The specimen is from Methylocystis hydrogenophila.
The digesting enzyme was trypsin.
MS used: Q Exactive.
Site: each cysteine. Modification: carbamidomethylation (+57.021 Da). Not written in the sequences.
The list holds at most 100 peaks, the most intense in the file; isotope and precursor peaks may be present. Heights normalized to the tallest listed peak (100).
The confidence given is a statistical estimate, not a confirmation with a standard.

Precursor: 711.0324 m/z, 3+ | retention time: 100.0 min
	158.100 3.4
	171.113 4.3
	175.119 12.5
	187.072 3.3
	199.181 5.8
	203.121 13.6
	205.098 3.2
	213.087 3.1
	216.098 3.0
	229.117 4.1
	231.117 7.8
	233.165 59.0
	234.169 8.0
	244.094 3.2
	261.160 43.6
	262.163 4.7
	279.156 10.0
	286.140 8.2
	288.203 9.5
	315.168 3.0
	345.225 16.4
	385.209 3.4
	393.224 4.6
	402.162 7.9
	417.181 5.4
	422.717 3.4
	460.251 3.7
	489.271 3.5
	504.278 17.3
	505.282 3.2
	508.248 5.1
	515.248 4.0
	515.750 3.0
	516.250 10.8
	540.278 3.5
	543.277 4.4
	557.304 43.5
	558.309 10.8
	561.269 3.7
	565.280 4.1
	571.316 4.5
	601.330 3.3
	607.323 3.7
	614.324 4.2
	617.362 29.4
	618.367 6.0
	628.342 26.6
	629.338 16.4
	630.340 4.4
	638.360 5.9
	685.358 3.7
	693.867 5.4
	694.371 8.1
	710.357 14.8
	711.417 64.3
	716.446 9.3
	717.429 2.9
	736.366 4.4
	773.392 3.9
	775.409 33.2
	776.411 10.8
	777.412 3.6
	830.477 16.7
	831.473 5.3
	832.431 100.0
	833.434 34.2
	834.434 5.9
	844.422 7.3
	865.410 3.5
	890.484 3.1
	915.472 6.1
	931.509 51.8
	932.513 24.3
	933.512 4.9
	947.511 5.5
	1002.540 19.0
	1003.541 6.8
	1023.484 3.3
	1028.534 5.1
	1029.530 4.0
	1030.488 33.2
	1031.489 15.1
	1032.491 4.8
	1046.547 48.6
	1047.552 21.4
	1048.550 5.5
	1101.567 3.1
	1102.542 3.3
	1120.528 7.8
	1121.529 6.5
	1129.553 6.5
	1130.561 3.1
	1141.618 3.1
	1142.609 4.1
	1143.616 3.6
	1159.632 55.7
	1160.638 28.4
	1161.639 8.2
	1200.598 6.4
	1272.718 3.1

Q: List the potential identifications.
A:
#1 MVGEVISGAADVAVGFAPDVAR (confidence 99%)

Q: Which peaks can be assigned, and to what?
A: y1 = 175.119, y3 = 345.225, y4 = 460.251, y5 = 557.304, y5^2 = 279.156, y6 = 628.342, y7 = 775.409, y8 = 832.431, y9 = 931.509, y10 = 1002.540, b2 = 231.117, b4 = 417.181, b5 = 516.250, b8 = 773.392, b9 = 844.422, b11 = 1030.488, b12 = 1129.553, b13 = 1200.598, y5-NH3 = 540.278, a2 = 203.121, a12 = 1101.567, internal VA = 171.113, internal GE = 187.072, internal GF = 205.098, internal PD = 213.087, internal SGA = 216.098, internal EV = 229.117, internal VGE = 286.140, internal VGEV = 385.209, y5 13C = 558.309, y7 13C = 776.411, y7 13C2 = 777.412, y8 13C = 833.434, y8 13C2 = 834.434, y9 13C = 932.513, y9 13C2 = 933.512, y10 13C = 1003.541, b11 13C = 1031.489, b11 13C2 = 1032.491, b12 13C = 1130.561

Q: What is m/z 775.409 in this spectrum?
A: The ion observed at m/z 775.409 is y7. It represents the last 7 residues (FAPDVAR), charge 1+.

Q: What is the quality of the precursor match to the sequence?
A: The error is -1.2 ppm, given a calculated m/z of 711.0333.

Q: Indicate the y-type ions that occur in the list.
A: y1, y3, y4, y5, y6, y7, y8, y9 and y10.

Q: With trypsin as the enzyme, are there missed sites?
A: None.